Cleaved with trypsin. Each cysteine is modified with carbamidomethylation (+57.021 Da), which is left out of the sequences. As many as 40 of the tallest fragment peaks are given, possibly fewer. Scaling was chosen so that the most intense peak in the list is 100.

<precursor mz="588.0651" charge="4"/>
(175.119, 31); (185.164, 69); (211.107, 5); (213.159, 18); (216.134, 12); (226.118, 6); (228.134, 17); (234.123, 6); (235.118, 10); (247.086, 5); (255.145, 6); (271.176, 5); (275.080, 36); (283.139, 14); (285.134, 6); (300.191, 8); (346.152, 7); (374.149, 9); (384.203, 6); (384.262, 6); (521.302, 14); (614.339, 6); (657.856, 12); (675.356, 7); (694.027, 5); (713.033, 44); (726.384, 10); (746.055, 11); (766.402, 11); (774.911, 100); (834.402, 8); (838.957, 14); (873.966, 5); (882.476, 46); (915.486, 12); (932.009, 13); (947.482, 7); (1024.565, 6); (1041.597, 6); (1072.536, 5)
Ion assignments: 175.12 is y1+ | 1041.60 is y8+ | 521.30 is y8++ | 614.34 is y9++ | 657.86 is y10++ | 726.38 is y11++ | 774.91 is y12++ | 838.96 is y13++ | 882.48 is y14++ | 932.01 is y15++ | 694.03 is y17+++ | 713.03 is y18+++ | 746.06 is y19+++ | 213.16 is b2+ | 1024.57 is y8-NH3+ | 766.40 is y12-NH3++ | 873.97 is y14-NH3++ | 185.16 is a2+ | 216.13 is int(SK) | 228.13 is int(QV) | 235.12 is int(PH) | 275.08 is int(GGC) | 300.19 is int(VSL) | 374.15 is int(VGGC)
Assignment: IVGGCVSKPHSWPWQVSLRR 99%
Elemental formula: C106H165N33O26S
Calculated monoisotopic mass: 2348.2324 Da
Precursor mass error: -0.5 ppm
Bonds covered: 12 of 19